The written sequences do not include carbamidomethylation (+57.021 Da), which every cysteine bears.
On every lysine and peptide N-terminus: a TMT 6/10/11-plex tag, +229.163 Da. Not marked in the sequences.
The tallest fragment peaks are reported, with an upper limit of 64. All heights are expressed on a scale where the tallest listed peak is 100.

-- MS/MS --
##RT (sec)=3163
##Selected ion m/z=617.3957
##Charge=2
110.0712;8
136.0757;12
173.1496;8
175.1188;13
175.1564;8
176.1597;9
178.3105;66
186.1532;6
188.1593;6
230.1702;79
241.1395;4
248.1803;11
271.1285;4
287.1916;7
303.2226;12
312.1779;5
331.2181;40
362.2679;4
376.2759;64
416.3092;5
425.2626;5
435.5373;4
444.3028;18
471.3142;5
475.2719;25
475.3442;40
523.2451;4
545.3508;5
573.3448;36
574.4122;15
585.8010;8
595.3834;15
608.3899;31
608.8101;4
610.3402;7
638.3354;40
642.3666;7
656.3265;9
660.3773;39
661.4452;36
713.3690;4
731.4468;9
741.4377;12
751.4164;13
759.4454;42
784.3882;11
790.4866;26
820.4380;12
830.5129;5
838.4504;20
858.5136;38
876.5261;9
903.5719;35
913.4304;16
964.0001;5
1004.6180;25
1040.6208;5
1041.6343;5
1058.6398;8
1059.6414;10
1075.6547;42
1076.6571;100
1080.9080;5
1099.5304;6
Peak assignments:
y1: 376.28
y2: 475.34
y3: 574.41
y4: 661.45
y5: 790.49
y6: 903.57
b1: 331.22
b2: 444.30
b3: 573.34
b4: 660.38
b5: 759.45
b6: 858.51
b4-H2O: 642.37
b5-H2O: 741.44
a1: 303.22
a2: 416.31
a3: 545.35
a5: 731.45
p-H2O(2+): 608.39
intact tag: 230.17
Potential peptides:
1) TLESVVK 0.99
Modified residues: only the fixed ones; Error: +1.8 ppm; Matched intensity: 50%; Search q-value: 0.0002; Precursor neutral mass: 1232.777 Da
Probable second peptide in the scan: SSAYLSVEQACIHR, 3+, precursor 617.32. Ions: y1 175.12, y2 312.18, y3 425.26, b3 475.27, b4 638.34, y5 656.33, b5 751.42, y6 784.39, b6 838.45, y7 913.43, y9 1099.53

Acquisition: Origin (species): Arabidopsis thaliana. Recorded for this sample: strain: Col-4; material: seedlings; genotype: wild type; medium: half-strength Murashige and Skoog, 1% sucrose, agar; fraction: 5. Enzyme: trypsin. Fragment spectra were generated by HCD and measured on Orbitrap Fusion Lumos.